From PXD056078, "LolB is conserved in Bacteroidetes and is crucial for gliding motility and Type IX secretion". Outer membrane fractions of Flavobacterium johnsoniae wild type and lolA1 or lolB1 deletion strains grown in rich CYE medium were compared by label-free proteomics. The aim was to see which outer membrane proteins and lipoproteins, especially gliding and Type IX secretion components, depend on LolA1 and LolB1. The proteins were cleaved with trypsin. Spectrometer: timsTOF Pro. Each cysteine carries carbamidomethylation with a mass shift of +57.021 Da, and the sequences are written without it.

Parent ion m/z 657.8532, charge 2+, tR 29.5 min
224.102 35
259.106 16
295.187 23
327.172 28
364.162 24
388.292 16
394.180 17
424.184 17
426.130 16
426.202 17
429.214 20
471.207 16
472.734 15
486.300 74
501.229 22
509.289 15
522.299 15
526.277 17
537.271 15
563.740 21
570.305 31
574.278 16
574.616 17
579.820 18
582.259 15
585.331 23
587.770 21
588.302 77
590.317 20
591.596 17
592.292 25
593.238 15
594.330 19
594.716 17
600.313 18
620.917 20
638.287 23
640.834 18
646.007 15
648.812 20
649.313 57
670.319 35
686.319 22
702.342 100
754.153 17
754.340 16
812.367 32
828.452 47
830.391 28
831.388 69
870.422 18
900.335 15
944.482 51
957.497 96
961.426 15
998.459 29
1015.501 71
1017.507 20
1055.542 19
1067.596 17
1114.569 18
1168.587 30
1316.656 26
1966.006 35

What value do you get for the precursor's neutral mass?
Neutral mass: 1313.692 Da; formula: (m/z − 1.00728) × 2.

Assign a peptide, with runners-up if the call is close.
* SLVALENPETNK, probability 0.99

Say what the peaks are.
588.302 (y5) | 702.342 (y6) | 831.388 (y7) | 944.482 (y8) | 472.734 (y8²⁺) | 1015.501 (y9) | 1114.569 (y10) | 1168.587 (b11) | 998.459 (y9-NH3)

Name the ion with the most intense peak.
The peak at m/z 702.342 is assigned to y6, which represents the last 6 residues (NPETNK), charge 1+.